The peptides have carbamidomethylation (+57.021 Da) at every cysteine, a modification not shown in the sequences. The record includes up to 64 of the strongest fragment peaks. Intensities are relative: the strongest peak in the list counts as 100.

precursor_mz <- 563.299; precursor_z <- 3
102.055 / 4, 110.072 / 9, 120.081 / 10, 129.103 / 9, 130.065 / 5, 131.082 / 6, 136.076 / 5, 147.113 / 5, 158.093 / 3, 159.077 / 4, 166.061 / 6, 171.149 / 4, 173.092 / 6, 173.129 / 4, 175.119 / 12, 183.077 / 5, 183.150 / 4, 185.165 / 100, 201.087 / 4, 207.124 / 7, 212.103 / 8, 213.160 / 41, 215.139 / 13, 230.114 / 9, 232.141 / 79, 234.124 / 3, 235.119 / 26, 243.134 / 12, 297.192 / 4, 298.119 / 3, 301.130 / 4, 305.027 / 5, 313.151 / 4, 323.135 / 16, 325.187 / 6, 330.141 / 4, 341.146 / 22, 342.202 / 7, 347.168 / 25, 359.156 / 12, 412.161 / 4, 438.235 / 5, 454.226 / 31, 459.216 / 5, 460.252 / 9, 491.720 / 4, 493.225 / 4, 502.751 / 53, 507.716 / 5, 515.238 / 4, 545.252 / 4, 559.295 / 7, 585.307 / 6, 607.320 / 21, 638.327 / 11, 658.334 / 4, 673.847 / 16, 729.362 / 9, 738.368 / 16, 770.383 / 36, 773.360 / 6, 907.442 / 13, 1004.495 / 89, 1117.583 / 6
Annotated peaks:
* 175.12 = y1 +R
* 232.14 = y2 +G
* 347.17 = y3 +N(deam)
* 460.25 = y4 +L
* 607.32 = y5 +F
* 770.38 = y6 +Y
* 907.44 = y7 +H
* 454.23 = y7++
* 1004.50 = y8 +P
* 502.75 = y8++
* 1117.58 = y9 +L
* 559.30 = y9++
* 638.33 = y11++ +GT
* 673.85 = y12++ +A
* 738.37 = y13++ +E
* 213.16 = b2 +VL
* 342.20 = b3 +E
* 158.09 = y1-NH3
* 330.14 = y3-NH3
* 729.36 = y13-H2O++
* 185.17 = a2
* 131.08 = internal-GT-CO
* 159.08 = internal-GT
* 173.09 = internal-EA-CO
* 183.08 = internal-EA-H2O
* 201.09 = internal-EA
* 207.12 = internal-PH-CO
* 212.10 = internal-AGT-H2O
* 215.14 = internal-TL
* 230.11 = internal-AGT
* 235.12 = internal-PH
* 243.13 = internal-LE
* 301.13 = internal-HY
* 359.16 = internal-EAGT
* 545.25 = internal-PHYF
* 658.33 = internal-PHYFL
* 773.36 = internal-PHYFLN(deam)
* 102.06 = imm E
* 110.07 = imm H
* 120.08 = imm F
* 136.08 = imm Y
Sequence: VLEAGTLPHYFLN(deam)GR (0.99)
Mods: deamidation on N13 | Calculated monoisotopic mass: 1686.8730 Da | Share of listed intensity explained: 84% | Cleavages seen: 12 of 14 | Protein match: Transmembrane protein 102 (TMEM102, Q8N9M5) | Taxon: Homo sapiens | Observed mass: 1686.875 Da | Order not fixed by the main ion series: V1-L2, G5-T6

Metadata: Species: Homo sapiens. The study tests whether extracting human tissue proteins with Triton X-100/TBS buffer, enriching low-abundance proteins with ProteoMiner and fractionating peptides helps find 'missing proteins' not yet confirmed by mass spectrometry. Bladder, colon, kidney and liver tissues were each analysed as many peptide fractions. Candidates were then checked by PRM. Recorded for this sample: material: bladder tissue; method: LC-MS/MS, Q Exactive HF. Enzymatic digestion was performed using trypsin. Frag. method: HCD.